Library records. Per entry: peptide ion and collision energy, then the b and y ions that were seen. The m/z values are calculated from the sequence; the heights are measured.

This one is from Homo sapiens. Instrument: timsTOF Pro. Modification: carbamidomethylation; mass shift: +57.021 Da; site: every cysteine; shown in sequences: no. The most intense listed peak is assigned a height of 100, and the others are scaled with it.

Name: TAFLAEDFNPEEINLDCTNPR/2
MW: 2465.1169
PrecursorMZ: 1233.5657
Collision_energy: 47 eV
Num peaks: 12
320.16 76 b3
433.24 53 b4
633.32 42 b6
647.29 97 y5
748.35 63 b7
762.32 53 y6
875.40 53 y7
895.42 54 b8
989.45 39 y8
1009.46 100 b9
1102.53 23 y9
1235.56 49 b11

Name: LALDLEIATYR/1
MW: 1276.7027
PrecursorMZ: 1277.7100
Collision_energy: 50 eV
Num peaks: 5
413.24 100 b4
510.27 76 y4
655.37 100 b6
752.39 70 y6
865.48 47 y7

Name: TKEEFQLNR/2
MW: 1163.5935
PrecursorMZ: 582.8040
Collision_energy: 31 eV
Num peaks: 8
230.15 27 b2
359.19 38 b3
488.24 39 b4
530.30 43 y4
677.37 33 y5
806.42 35 y6
935.46 100 y7
1063.55 39 y8

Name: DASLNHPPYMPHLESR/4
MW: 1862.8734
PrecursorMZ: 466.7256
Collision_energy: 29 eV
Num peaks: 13
262.15 26 y2
321.17 20 y5++
391.19 27 y3
504.28 30 y4
565.28 38 y9++
613.80 47 y10++
641.34 34 y5
682.33 42 y11++
738.39 100 y6
739.35 11 y12++
869.43 38 y7
1032.49 27 y8
1129.55 14 y9

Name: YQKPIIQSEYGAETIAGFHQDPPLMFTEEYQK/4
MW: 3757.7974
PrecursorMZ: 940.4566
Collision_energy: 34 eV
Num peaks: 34
420.22 37 b3
544.29 41 b9++
567.28 48 y4
625.82 33 b10++
630.36 30 b5
654.34 43 b11++
691.84 43 y11++
696.32 21 y5
743.45 30 b6
754.38 100 b13++
797.37 32 y6
804.90 41 b14++
813.38 34 y13++
861.44 37 b15++
871.50 19 b7
881.91 40 y14++
896.96 30 b16++
944.44 22 y7
955.44 5 y15++
983.95 22 y16++
1019.47 12 y17++
1075.48 22 y8
1076.01 22 y18++
1087.58 39 b9
1126.54 27 y19++
1188.56 4 y9
1189.08 23 b21++
1191.06 33 y20++
1226.58 20 y21++
1255.09 36 y22++
1382.67 12 y11
1401.14 35 y24++
1408.19 42 b25++
1497.69 20 y12

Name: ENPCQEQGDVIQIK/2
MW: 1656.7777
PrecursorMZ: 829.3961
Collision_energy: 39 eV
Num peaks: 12
388.26 80 y3
501.34 93 y4
600.41 55 y5
715.43 39 y6
758.28 48 b6
772.46 64 y7
900.51 50 y8
1029.56 75 y9
1058.38 17 b9
1157.45 69 b10
1157.62 100 y10
1270.54 43 b11

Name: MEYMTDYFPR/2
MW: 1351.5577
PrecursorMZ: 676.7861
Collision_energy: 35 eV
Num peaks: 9
261.09 100 b2
419.24 93 y3
424.15 70 b3
582.30 52 y4
697.33 31 y5
798.38 82 y6
929.42 41 y7
1092.48 85 y8
1221.52 71 y9

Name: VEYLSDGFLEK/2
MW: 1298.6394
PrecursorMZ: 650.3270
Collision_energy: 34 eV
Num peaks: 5
392.18 76 b3
708.36 100 y6
795.39 97 y7
908.47 39 y8
1071.54 74 y9